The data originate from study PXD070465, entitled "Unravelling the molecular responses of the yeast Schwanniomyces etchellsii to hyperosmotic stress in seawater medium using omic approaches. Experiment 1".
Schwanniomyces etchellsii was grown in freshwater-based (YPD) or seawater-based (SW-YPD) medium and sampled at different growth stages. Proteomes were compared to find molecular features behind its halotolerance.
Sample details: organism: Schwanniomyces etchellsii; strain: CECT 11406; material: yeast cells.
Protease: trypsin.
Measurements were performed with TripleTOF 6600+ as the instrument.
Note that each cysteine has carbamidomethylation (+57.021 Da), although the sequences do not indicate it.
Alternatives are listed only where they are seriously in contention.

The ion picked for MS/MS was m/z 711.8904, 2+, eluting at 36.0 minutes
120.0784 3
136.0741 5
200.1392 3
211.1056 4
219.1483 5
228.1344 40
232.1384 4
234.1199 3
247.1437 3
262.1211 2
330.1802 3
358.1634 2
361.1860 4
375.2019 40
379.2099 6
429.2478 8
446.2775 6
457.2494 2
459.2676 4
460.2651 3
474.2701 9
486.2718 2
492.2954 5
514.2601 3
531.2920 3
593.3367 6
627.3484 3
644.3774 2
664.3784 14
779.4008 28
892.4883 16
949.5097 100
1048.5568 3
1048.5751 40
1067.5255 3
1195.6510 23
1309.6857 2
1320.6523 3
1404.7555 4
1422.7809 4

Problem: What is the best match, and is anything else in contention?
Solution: LNFVGLDATLFGR, probability 99%

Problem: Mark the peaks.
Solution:
232.1384 y2
379.2099 y3
492.2954 y4
593.3367 y5
664.3784 y6
779.4008 y7
892.4883 y8
949.5097 y9
1048.5751 y10
1195.6510 y11
1309.6857 y12
228.1344 b2
375.2019 b3
474.2701 b4
531.2920 b5
644.3774 b6
211.1056 b2-NH3
457.2494 b4-NH3
514.2601 b5-NH3
627.3484 b6-NH3
200.1392 a2
446.2775 a4
1422.7809 precursor
219.1483 internal-FV-CO
247.1437 internal-FV
361.1860 internal-NFV
120.0784 Imm-F

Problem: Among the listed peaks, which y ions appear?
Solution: y2, y3, y4, y5, y6, y7, y8, y9, y10, y11 and y12.

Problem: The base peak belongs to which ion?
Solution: m/z 949.5097 is due to y9, that is, the last 9 residues (GLDATLFGR), charge 1+.

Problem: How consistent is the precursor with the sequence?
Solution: Calculated m/z: 711.8906; error: -0.3 ppm.